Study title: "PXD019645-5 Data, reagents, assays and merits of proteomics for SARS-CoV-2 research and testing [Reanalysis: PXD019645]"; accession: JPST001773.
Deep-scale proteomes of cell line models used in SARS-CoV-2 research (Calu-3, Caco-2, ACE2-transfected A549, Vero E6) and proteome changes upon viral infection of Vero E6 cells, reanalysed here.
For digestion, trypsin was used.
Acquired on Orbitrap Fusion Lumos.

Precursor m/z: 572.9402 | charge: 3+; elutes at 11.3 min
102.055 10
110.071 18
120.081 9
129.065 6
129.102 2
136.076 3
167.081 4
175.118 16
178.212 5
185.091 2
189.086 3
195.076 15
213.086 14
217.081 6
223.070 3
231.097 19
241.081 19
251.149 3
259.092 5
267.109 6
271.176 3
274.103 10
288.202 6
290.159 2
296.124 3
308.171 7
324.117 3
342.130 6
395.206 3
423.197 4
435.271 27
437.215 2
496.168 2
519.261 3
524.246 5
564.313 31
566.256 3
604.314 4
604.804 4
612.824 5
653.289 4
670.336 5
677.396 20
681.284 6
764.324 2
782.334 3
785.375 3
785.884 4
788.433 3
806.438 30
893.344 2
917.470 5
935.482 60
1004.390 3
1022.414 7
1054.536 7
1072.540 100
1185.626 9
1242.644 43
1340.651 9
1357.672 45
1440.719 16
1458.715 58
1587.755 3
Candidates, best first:
#1 EETDGLHEELEFIR | 99%
PTMs: none
Precursor mass error: -0.9 ppm
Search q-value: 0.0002
Neutral mass: 1715.799 Da
Order taken from the database: none
What each peak is: y_8 (1072.540), y_7 (935.482), y_12 (1458.715), y_11 (1357.672), y_10 (1242.644), y_4 (564.313), y_6 (806.438), y_3 (435.271), y_5 (677.396), a_2 (231.097), b_2-H2O (241.081), immonium H (110.071), y_1 (175.118), y_12-H2O (1440.719), a_1 (102.055), TDG internal (274.103), immonium F (120.081), y_9 (1185.626), y_11-NH3 (1340.651), GLH internal (308.171), b_9-H2O (1022.414), y_8-H2O (1054.536), b_3-H2O (342.130), TD internal (217.081), y_2 (288.202), HE internal (267.109), y_11-H2O^2 (670.336), b_2 (259.092), y_10-H2O^2 (612.824), y_7-H2O (917.470), DGLH internal (423.197), TD-CO internal (189.086), LH internal (251.149), y_13 (1587.755), b_7 (782.334), y_13-H2O^2 (785.375), y_6-H2O (788.433), y_2-NH3 (271.176), y_6-NH3^2 (395.206), GLHE internal (437.215), b_7-H2O (764.324)